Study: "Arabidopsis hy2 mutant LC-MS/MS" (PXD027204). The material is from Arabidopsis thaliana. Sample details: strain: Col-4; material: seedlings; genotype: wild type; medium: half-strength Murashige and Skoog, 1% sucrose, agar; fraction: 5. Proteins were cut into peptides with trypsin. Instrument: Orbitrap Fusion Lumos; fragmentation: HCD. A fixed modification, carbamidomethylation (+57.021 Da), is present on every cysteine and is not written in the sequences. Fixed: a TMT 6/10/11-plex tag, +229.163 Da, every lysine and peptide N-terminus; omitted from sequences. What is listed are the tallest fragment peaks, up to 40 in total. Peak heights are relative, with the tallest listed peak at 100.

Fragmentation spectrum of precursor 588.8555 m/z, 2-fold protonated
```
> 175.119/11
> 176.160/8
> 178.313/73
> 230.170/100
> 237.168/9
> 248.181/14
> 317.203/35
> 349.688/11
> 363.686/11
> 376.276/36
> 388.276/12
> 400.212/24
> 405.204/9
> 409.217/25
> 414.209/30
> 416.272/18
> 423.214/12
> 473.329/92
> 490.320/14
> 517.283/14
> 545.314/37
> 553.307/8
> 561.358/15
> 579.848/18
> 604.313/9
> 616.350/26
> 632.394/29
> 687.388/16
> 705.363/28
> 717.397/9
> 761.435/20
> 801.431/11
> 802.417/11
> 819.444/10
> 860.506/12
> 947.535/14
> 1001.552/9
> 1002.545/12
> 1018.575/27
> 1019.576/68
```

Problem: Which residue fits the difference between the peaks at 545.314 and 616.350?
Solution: A gap of 71.036 fits alanine (A), residue mass 71.037.

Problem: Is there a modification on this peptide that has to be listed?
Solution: Modifications to report: none.

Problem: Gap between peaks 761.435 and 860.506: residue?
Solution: The gap equals 99.071 and corresponds to valine (V), which has a residue mass of 99.068.

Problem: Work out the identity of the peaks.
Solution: {"y1": 376.276, "y2": 490.320, "y3": 561.358, "y4": 632.394, "y5": 761.435, "y6": 860.506, "b1": 317.203, "b2": 416.272, "b3": 545.314, "b4": 616.350, "b5": 687.388, "b6": 801.431, "a2": 388.276, "prec-H2O²⁺": 579.848, "whole tag": 230.170}

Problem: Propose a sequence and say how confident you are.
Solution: {"SVEAANK": 0.99}